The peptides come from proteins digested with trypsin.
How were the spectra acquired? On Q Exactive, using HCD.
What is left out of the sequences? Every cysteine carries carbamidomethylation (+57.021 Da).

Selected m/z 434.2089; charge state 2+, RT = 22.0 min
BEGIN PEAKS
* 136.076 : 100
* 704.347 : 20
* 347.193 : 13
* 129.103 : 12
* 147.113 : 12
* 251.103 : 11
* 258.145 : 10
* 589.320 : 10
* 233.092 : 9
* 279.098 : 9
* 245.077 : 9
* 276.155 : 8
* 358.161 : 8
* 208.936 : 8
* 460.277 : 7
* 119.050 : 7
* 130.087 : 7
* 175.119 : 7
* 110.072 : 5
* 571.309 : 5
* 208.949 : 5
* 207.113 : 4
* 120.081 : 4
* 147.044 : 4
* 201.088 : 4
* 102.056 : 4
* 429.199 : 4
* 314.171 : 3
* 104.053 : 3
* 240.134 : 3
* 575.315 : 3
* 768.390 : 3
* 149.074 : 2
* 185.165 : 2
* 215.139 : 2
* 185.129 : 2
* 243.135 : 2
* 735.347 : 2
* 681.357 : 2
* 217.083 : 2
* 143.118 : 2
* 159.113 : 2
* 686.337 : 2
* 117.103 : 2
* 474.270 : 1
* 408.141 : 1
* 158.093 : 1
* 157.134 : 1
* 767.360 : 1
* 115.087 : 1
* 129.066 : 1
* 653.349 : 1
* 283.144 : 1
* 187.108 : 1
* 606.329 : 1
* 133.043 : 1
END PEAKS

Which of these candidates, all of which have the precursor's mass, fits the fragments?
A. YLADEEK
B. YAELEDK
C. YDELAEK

YDELAEK, listed as C.

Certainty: secure
Fragment ions: y1 = 147.113, y2 = 276.155, y3 = 347.193, y4 = 460.277, y5 = 589.320, y6 = 704.347, b2 = 279.098, b3 = 408.141, y1-H2O = 129.103, y1-NH3 = 130.087, y2-H2O = 258.145, y5-H2O = 571.309, y6-H2O = 686.337, a2 = 251.103, internal-LA-CO = 157.134, internal-LA = 185.129, internal-AE = 201.088, internal-EL-CO = 215.139, internal-DE-CO = 217.083, internal-EL = 243.135, internal-DE = 245.077, internal-ELA = 314.171, internal-DEL = 358.161, internal-DELA = 429.199, imm E = 102.056, imm Y = 136.076